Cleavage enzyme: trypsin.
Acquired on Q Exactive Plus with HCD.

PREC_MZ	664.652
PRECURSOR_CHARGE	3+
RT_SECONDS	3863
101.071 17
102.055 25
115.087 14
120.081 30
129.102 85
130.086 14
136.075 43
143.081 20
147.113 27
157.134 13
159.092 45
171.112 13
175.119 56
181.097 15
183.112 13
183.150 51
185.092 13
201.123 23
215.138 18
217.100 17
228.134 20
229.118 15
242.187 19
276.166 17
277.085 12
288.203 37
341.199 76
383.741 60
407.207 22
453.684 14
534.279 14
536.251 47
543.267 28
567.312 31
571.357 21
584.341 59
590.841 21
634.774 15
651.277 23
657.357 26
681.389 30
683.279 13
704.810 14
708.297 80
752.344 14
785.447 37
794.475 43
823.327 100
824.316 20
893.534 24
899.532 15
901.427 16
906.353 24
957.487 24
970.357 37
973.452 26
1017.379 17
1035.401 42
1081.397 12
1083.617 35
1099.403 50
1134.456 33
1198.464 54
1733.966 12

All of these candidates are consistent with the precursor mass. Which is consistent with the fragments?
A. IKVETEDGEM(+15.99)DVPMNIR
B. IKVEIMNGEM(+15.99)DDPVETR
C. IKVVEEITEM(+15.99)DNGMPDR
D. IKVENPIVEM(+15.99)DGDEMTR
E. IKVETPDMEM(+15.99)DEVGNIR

Answer: D (IKVENPIVEM(+15.99)DGDEMTR). Matching b and y ions: 3 for A, 3 for B, 2 for C, 17 for D and 3 for E.

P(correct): 0.99
What each peak is: 175.119: y1 | 276.166: y2 | 407.207: y3 | 536.251: y4 | 651.277: y5 | 708.297: y6 | 823.327: y7 | 970.357: y8 | 1099.403: y9 | 1198.464: y10 | 704.810: y12^2 | 242.187: b2 | 584.341: b5 | 681.389: b6 | 341.199: b6^2 | 794.475: b7 | 893.534: b8 | 1035.401: y9-CH4SO | 1081.397: y9-H2O | 567.312: b5-NH3 | 201.123: int VE-CO | 229.118: int VE | 277.085: int EM(+15.99) | 102.055: imm(E)